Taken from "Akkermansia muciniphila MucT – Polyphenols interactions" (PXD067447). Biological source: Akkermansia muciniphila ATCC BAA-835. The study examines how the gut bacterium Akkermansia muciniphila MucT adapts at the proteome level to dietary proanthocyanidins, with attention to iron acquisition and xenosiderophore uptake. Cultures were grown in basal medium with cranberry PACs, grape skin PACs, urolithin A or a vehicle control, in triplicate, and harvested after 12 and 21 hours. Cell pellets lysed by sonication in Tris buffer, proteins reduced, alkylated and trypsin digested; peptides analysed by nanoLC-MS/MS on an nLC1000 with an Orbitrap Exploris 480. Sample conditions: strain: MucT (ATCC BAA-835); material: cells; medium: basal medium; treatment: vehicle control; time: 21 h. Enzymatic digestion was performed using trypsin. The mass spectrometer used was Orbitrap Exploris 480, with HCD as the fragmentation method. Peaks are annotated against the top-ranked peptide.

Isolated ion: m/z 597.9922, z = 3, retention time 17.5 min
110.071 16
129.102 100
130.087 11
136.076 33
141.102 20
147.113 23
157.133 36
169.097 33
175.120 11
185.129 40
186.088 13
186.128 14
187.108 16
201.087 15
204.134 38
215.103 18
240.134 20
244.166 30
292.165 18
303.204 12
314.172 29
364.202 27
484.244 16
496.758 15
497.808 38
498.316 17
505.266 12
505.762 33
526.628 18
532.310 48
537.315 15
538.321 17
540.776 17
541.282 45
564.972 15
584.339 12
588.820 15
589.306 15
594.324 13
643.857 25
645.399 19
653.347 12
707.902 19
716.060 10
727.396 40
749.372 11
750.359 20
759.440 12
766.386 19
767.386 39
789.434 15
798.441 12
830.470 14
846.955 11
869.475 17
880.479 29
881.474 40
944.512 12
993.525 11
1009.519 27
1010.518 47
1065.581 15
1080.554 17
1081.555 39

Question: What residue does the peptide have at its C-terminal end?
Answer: Lysine (K).

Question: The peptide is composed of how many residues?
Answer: Its length is 17 residues.

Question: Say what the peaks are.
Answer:
mz,ion
147.113,y1 +K
204.134,y2 +G
303.204,y3 +V
532.310,y6 +SAA
645.399,y7 +I
759.440,y8 +N
830.470,y9 +A
944.512,y10 +N
594.324,y12²⁺ +DK
643.857,y13²⁺ +V
707.902,y14²⁺ +K
789.434,y15²⁺ +Y
526.628,y15³⁺
846.955,y16²⁺ +D
564.972,y16³⁺
215.103,b2 +VD
129.102,y1-H2O
130.087,y1-NH3
187.108,a2
136.076,imm. Y

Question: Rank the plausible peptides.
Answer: VDYKVDKNANISAAVGK (99%)